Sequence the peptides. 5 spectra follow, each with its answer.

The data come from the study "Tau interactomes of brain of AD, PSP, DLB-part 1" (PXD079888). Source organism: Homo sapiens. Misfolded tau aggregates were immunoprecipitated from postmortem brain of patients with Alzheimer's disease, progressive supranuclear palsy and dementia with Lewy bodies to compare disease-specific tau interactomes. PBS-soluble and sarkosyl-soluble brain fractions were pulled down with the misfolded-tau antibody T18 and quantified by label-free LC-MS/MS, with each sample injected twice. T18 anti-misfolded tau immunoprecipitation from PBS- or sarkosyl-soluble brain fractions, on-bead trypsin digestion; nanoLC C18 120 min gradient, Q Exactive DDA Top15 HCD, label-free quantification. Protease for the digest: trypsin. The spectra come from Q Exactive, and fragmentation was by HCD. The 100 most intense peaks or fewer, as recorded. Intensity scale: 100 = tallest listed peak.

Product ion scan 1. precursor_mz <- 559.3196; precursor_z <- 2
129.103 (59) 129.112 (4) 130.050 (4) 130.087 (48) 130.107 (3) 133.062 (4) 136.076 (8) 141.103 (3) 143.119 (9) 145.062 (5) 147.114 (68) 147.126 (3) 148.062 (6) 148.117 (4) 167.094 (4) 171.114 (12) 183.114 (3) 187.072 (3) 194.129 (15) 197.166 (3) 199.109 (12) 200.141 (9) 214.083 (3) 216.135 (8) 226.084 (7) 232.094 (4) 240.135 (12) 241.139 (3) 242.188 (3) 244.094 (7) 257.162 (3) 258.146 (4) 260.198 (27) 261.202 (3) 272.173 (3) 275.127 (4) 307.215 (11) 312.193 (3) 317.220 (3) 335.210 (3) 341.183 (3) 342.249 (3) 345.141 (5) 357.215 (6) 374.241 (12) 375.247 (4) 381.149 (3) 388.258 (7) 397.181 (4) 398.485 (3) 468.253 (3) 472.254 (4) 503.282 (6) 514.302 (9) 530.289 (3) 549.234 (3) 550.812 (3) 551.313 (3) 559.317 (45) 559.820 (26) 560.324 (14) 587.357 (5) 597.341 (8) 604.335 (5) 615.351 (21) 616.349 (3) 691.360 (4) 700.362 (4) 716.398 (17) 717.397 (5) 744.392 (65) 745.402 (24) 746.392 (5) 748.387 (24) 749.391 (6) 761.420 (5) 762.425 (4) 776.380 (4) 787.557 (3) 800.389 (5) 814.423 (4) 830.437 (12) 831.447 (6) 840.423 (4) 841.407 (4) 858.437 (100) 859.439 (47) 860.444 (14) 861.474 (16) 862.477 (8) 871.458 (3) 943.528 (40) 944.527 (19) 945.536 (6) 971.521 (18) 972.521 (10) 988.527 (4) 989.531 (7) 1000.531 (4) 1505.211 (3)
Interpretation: KQKETELNK (prob. 99%)
Modifications: none | Monoisotopic mass: 1116.6139 Da | Share of listed intensity explained: 54% | Protein's organism: Homo sapiens | Measured neutral mass: 1116.625 Da
Assigned peaks: y1 (147.11), b6 (744.39), y1-H2O (129.10), y1-NH3 (130.09), precursor^2 (559.32), a8 (943.53), precursor^2 isotope (559.82), b6 isotope (745.40), b5 (615.35), a8 isotope (944.53), b8 (971.52), a6 (716.40), y7 (861.47), precursor^2 2nd isotope (560.32), y3 (374.24), b2-NH3 (240.14), b8 isotope (972.52), b4 (514.30), y7 isotope (862.48), b5-H2O (597.34), y8 (989.53), a8 2nd isotope (945.54), y3-NH3 (357.22), y4 (503.28), y5 (604.34), a5 (587.36), a6 isotope (717.40), y3 isotope (375.25), y1 isotope (148.12), b2 (257.16), b5 isotope (616.35), b2-NH3 isotope (241.14)

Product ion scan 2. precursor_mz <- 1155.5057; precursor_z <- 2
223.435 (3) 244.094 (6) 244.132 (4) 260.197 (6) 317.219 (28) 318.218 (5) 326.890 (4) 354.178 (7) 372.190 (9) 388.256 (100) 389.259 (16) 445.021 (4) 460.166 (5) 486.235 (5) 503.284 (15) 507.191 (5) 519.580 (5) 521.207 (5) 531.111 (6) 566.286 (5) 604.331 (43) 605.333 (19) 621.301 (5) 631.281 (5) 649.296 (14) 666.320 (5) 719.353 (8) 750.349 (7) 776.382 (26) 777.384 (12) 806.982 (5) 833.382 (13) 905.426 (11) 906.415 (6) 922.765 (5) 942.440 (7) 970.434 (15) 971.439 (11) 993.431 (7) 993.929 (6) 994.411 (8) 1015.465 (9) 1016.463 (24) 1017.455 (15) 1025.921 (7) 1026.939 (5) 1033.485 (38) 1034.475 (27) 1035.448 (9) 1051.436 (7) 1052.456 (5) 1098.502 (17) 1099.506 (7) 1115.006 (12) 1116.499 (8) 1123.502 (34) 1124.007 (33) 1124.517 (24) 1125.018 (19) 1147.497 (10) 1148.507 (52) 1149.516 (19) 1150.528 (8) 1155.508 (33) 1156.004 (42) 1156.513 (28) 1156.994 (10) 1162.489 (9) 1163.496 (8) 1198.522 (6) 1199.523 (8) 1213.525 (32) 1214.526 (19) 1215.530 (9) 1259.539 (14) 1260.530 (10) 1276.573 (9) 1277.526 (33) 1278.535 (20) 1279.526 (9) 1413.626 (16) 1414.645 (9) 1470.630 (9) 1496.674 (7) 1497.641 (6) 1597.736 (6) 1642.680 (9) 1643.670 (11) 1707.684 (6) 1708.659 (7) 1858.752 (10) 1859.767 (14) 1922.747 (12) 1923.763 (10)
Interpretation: KDQGGYTM(ox)HQDQEGDTDAGLK (prob. 99%)
Modifications: oxidation on M8 | Monoisotopic mass: 2308.9866 Da | Share of listed intensity explained: 77% | Protein's organism: Homo sapiens | Measured neutral mass: 2308.997 Da
Assigned peaks: y4 (388.26), y11 (1148.51), y6 (604.33), precursor^2 isotope (1156.00), y10 (1033.49), precursor-CH4SO^2 (1123.50), precursor-CH4SO^2 isotope (1124.01), precursor^2 (1155.51), b11 (1277.53), b11-CH4SO (1213.53), y3 (317.22), precursor^2 2nd isotope (1156.51), y8 (776.38), precursor-CH4SO^2 2nd isotope (1124.52), y10-NH3 (1016.46), b11 isotope (1278.54), precursor-CH4SO^2 3rd isotope (1125.02), y6 isotope (605.33), y11 isotope (1149.52), b11-CH4SO isotope (1214.53), b10-CH4SO (1098.50), y4 isotope (389.26), y13 (1413.63), y5 (503.28), y12-NH3 (1259.54), b17-CH4SO isotope (1859.77), b6 (649.30), b8-CH4SO (833.38), b17 (1922.75), y8 isotope (777.38), y9 (905.43), b15-CH4SO isotope (1643.67), b17 isotope (1923.76), b17-CH4SO (1858.75), y12 (1276.57), b10 (1162.49), b11-CH4SO 2nd isotope (1215.53), b13-CH4SO (1470.63), b15-CH4SO (1642.68), b3 (372.19), y10-H2O (1015.47), b10 isotope (1163.50), y7 (719.35), y11 2nd isotope (1150.53), y14-CH4SO (1496.67), b3-H2O (354.18), b7 (750.35), b10-CH4SO isotope (1099.51), b19^2 (1025.92), int DQ (244.09), y2 (260.20), a6 (621.30), b6-H2O (631.28), b5 (486.24), b2 (244.13)

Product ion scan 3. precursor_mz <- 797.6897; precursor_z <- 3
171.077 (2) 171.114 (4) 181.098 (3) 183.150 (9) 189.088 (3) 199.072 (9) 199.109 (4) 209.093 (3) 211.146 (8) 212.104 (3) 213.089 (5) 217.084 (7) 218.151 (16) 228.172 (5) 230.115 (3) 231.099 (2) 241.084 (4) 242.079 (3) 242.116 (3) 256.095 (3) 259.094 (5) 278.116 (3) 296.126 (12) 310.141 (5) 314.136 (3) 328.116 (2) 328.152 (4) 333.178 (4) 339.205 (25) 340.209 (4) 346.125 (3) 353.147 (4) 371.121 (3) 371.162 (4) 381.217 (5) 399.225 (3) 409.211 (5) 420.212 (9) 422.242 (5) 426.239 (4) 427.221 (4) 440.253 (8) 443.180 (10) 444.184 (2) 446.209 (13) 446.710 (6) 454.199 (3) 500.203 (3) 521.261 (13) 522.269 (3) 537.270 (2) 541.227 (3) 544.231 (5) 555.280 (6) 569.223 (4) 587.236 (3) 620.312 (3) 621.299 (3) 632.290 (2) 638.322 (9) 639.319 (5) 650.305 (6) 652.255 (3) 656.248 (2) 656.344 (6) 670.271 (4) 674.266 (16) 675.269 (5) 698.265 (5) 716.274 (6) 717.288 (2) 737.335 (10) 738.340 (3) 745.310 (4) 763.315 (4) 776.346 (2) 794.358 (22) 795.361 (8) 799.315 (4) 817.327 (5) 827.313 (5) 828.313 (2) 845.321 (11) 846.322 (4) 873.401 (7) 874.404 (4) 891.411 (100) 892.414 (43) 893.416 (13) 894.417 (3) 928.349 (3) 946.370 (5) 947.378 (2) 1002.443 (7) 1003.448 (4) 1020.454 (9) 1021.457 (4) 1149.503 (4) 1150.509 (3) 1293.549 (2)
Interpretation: ESPLQTPTEDGSEEPGSETSDAK (prob. 99%)
Modifications: none | Monoisotopic mass: 2390.0245 Da | Share of listed intensity explained: 77% | Protein's organism: Homo sapiens | Measured neutral mass: 2390.047 Da
Assigned peaks: y9 (891.41), y9 isotope (892.41), int PLQ (339.21), y8 (794.36), y2 (218.15), y9^2 (446.21), y9 2nd isotope (893.42), y5 (521.26), b3-H2O (296.13), y7 (737.34), int PTED (443.18), b6-H2O (638.32), y4 (420.21), b2-H2O (199.07), y10 (1020.45), int PL-CO (183.15), int PLQT (440.25), int PL (211.15), y8 isotope (795.36), y9-H2O (873.40), y10-H2O (1002.44), b2 (217.08), y9^2 isotope (446.71), b5 (555.28), y6 (650.31), int EE (259.09), int PTE-H2O (310.14), b4-H2O (409.21), int TE-H2O (213.09), int SPLQ (426.24), int EPGS (371.16), int EE-H2O (241.08), int PLQ isotope (340.21), int TP (199.11), y10 isotope (1021.46), y11 (1149.50), int TP-CO (171.11), y3 (333.18), y10-H2O isotope (1003.45), b4 (427.22), y9-H2O isotope (874.40), int PTE (328.15), int TED (346.13), int QT-H2O (212.10), y7 isotope (738.34), a2 (189.09), y11 isotope (1150.51), int QT (230.12), int TP-H2O (181.10), int PGS (242.12), int PTEDGS (587.24), a4 (399.23), y9 3rd isotope (894.42), y5 isotope (522.27), b3 (314.14), int PTEDG (500.20), y6-H2O (632.29), int TE (231.10), int PTED isotope (444.18), y13 (1293.55), y8-H2O (776.35), b5-H2O (537.27), int TED-H2O (328.12)

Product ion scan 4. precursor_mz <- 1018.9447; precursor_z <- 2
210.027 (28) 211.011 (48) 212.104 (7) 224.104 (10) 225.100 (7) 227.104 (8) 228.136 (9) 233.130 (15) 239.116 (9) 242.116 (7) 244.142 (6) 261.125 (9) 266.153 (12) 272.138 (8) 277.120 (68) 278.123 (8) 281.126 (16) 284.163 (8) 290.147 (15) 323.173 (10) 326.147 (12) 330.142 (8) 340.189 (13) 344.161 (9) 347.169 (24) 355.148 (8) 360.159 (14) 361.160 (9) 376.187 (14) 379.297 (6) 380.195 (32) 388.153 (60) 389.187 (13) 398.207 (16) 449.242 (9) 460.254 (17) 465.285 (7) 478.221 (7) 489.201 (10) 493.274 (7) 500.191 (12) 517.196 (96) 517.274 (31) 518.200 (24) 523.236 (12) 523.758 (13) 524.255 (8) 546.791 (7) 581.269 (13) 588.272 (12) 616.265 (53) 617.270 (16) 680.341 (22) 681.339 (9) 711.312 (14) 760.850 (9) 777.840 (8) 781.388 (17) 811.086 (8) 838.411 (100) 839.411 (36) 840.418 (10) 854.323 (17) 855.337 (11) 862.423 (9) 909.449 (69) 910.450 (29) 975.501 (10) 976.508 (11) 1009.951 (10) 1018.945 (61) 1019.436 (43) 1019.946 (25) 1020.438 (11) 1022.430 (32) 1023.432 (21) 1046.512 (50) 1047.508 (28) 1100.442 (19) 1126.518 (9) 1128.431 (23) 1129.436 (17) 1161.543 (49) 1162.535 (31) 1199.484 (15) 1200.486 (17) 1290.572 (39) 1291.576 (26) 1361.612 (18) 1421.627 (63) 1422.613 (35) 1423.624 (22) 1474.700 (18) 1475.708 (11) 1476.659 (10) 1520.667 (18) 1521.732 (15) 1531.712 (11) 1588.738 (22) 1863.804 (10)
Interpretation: (pyro)-QEFEVMEDHAGTYGLGDR (prob. 99%)
Modifications: cyclisation to pyroglutamate on the N-terminus | Monoisotopic mass: 2035.8582 Da | Share of listed intensity explained: 62% | Protein's organism: Homo sapiens | Measured neutral mass: 2035.875 Da
Assigned peaks: y8 (838.41), b4 (517.20), y9 (909.45), int EF (277.12), y13 (1421.63), precursor^2 (1018.95), b3 (388.15), b5 (616.27), y10 (1046.51), y11 (1161.54), y12 (1290.57), y8 isotope (839.41), y5 (517.27), y9 isotope (910.45), y10 isotope (1047.51), y12 isotope (1291.58), y3 (347.17), b4 isotope (518.20), b9 (1128.43), y6 (680.34), a9 (1100.44), y14 (1520.67), b10 isotope (1200.49), y4 (460.25), b9 isotope (1129.44), y7 (781.39), b5 isotope (617.27), y2 (290.15), b10 (1199.48), int FEV (376.19), y13^2 (711.31), a3 (360.16), y11^2 (581.27), y10^2 (523.76), a5 (588.27), precursor-H2O^2 (1009.95), y8 2nd isotope (840.42), a4 (489.20), y14^2 (760.85), y6 isotope (681.34), int GLG (228.14), int EF isotope (278.12), y10^2 isotope (524.26), y2-H2O (272.14), y3-NH3 (330.14)

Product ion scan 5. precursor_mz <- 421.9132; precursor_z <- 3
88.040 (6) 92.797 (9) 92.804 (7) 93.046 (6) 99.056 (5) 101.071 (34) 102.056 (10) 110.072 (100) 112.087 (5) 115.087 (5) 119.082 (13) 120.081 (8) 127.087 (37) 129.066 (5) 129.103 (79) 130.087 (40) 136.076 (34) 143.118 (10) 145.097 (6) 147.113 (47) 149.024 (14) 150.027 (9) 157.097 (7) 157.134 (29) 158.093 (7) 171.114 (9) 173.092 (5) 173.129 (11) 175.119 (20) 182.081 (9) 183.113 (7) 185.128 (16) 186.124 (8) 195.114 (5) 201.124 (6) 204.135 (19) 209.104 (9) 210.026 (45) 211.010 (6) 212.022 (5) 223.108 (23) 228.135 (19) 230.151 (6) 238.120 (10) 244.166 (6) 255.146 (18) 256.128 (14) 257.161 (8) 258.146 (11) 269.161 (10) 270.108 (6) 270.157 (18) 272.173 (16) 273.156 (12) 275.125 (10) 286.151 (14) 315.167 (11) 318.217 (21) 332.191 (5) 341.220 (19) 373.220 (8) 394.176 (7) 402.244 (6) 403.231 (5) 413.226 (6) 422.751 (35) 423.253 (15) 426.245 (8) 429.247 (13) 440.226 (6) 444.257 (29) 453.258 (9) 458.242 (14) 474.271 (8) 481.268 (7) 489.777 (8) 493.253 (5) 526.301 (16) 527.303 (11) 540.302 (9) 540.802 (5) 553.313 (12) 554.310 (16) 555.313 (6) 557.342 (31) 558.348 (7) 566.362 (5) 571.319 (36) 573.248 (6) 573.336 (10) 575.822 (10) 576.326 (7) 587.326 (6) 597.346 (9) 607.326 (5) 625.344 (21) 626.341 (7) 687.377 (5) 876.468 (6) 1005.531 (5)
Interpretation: IATPRGAAPPGQK (prob. 98%)
Modifications: none | Monoisotopic mass: 1262.7095 Da | Share of listed intensity explained: 27% | Protein's organism: Homo sapiens | Measured neutral mass: 1262.718 Da
Assigned peaks: y1-H2O (129.10), y1 (147.11), y1-NH3 (130.09), Q immonium (101.07), a2 (157.13), y5 (526.30), b2 (185.13), y4 (429.25), y5 isotope (527.30), y3-NH3 (315.17), y2-NH3 (258.15), y12^2 (575.82), y11^2 (540.30), y6 (597.35), y2-H2O (257.16), y10^2 (489.78), y10-NH3^2 (481.27), y12^2 isotope (576.33), y3 (332.19), y11^2 isotope (540.80), R-NH3 immonium (112.09)